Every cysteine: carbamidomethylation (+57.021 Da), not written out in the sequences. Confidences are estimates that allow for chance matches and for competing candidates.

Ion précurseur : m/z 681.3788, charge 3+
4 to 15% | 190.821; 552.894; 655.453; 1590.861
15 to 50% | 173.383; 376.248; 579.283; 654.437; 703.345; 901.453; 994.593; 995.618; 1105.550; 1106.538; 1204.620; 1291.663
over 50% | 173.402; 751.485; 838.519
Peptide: TRNPFSPTFGVSPPLLVGR (0.90)
Modified residues: none | Molecular formula: C94H148N26O25 | Error: +1.8 ppm | Share of listed intensity explained: 60% | Bonds covered: 7 of 18 | From protein: Orc1-like AAA ATPase domain-containing protein (FEAC_20330, A0A0D8FSQ2) | Residues: 2-20 | Neutral mass: 2041.115 Da | Order taken from the database: T1-S6, P7-T8, P14-R19
Peak labels: 654.437 [y6] | 751.485 [y7] | 376.248 [y7^2] | 838.519 [y8] | 994.593 [y10] | 703.345 [b6] | 901.453 [b8] | 1105.550 [b10] | 1204.620 [b11] | 1291.663 [b12]

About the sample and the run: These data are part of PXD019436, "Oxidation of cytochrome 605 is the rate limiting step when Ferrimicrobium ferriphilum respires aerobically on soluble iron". Species sampled: Ferrimicrobium acidiphilum DSM 19497. Sample details: run type: fraction series; strain: DSM 19497; material: cells; fraction: basic reverse phase fraction 05. Digestion enzyme: trypsin. MS2 spectra: HCD, acquired on Orbitrap Fusion.